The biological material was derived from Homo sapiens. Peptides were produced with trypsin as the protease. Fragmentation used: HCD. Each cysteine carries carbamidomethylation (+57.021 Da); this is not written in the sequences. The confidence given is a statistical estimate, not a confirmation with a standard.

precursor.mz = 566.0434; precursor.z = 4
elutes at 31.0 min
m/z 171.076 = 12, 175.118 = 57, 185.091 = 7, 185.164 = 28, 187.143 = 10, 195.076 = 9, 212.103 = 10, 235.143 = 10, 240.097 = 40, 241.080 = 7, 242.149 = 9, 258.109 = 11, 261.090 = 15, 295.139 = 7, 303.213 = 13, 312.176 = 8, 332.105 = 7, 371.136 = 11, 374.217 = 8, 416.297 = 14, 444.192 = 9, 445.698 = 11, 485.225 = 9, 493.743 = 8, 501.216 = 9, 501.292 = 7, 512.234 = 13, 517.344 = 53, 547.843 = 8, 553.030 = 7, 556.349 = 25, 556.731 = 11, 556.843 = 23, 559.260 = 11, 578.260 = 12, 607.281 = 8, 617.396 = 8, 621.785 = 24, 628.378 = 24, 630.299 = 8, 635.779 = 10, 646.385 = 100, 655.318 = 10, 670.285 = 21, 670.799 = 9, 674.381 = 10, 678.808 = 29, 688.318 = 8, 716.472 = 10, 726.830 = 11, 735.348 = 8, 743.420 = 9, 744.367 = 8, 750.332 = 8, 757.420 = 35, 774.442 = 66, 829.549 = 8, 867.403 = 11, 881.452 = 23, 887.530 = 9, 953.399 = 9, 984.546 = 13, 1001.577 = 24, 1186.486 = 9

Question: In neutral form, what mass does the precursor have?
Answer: 2260.144 Da, obtained as 4 × (m/z − 1.00728).

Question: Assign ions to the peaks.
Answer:
y5	646.385
y6	774.442
y1	175.118
y4	517.344
b2-18	240.097
y6-17	757.420
b11-18^2+	678.808
y8	1001.577
y5-18	628.378
b10-18^2+	621.785
int(ME)	261.090
y3	416.297
y2	303.213
y8-17	984.546
b2	258.109
b3-18	371.136
y7	887.530
int(LQ)	242.149
b7-18^2+	444.192
b12-18^2+	735.348
b12^2+	744.367
b6-18	750.332
y8^2+	501.292
b2-17	241.080

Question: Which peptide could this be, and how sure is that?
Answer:
1. EQMELHHQNLNLQETLKR (99%)